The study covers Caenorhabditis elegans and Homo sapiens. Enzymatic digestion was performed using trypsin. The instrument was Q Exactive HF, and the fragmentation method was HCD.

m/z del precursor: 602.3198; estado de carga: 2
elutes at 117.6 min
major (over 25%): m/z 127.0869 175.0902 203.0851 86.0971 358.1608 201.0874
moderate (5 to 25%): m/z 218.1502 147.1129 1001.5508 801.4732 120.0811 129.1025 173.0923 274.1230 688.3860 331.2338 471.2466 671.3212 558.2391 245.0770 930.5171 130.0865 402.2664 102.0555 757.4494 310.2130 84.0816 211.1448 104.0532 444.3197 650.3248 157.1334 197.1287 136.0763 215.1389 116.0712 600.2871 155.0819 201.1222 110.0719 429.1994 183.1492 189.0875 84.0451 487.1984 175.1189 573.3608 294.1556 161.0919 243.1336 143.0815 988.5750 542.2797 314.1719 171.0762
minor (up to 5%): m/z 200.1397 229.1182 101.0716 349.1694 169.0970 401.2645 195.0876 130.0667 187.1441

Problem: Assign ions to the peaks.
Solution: imm. E-H2O 84.0451; imm. K-NH3 84.0816; imm. L/I 86.0971; imm. E 102.0555; imm. M 104.0532; y1-H2O+ 129.1025; y1-NH3+ 130.0865; y1+ 147.1129; internal AE-CO 173.0923; a2+ 175.0902; y2-H2O+ 200.1397; internal AE 201.0874; y2-NH3+ 201.1222; b2+ 203.0851; internal EI-CO 215.1389; y2+ 218.1502; internal ID 229.1182; internal EI 243.1336; internal DE 245.0770; b3+ 274.1230; internal AEI 314.1719; y3+ 331.2338; internal EID 358.1608; internal AEID 429.1994; y4+ 444.3197; internal IDEL 471.2466; y5+ 573.3608; y6+ 688.3860; y7+ 801.4732; y8+ 930.5171; y9+ 1001.5508

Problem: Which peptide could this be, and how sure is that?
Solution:
#1 AMAEIDELIAK, 0.99
Likely co-fragmented peptide: GHVIDQVAEVPLVVSDK [z=3] - b2+ 195.0876; b3+ 294.1556; y3+ 349.1694; b6+ 650.3248; y7+ 757.4494